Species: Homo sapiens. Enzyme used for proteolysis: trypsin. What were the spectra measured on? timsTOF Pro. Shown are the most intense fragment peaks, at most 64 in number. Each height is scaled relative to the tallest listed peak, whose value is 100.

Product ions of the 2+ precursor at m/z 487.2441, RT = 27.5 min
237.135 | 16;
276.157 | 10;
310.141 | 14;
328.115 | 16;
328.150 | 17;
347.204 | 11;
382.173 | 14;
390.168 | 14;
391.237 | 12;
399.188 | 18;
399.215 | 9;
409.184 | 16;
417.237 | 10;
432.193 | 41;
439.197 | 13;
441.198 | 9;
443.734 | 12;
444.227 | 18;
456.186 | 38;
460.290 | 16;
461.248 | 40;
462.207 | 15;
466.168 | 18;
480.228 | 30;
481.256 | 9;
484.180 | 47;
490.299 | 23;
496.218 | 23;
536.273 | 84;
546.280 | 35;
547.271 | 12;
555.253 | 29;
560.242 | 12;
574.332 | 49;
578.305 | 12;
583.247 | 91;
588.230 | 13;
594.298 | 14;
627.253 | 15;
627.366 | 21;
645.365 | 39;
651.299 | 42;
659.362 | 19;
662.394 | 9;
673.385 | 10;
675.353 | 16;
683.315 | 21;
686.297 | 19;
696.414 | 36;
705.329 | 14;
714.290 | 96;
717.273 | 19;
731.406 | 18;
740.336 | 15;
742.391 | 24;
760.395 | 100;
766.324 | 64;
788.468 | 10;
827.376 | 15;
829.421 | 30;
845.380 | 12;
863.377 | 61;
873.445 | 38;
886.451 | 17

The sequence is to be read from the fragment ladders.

The precursor ion (m/z 487.2441, charge 2+) has a neutral mass of 972.474 Da.

y ladder from the C-terminus, baseline water + proton = 19.018:
y? 391.237: +372.219 = a stretch of undetermined residues
y? 490.299: +99.062 = V
y? 627.366: +137.067 = H
y? 742.391: +115.025 = D
y? 829.421: +87.030 = S
y? 886.451: +57.030 = G
Whole peptide (MH+) minus the last y ion: 87.03 = S

The b ladder begins at 1.007 (a proton) and is read from the N-terminus:
b? 484.180: +483.173 = a stretch of undetermined residues
b? 583.247: +99.067 = V
b? 714.290: +131.043 = M
b? 827.376: +113.086 = L/I
Subtract the last b ion from the whole peptide (MH+, less water): 128.09 = K

Matched to SGSDHVMLK, 972.470 Da calc. The mass differences alone cannot distinguish L from I.

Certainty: 99%
Marked peaks: 391.24 (y(3)+), 439.20 (SDHV internal), 443.73 (y(8)++), 456.19 (a(5)+), 466.17 (b(5)-H2O+), 481.26 (HVML internal), 484.18 (b(5)+), 490.30 (y(4)+), 555.25 (a(6)+), 583.25 (b(6)+), 627.37 (y(5)+), 686.30 (a(7)+), 714.29 (b(7)+), 742.39 (y(6)+), 827.38 (b(8)+), 829.42 (y(7)+), 886.45 (y(8)+)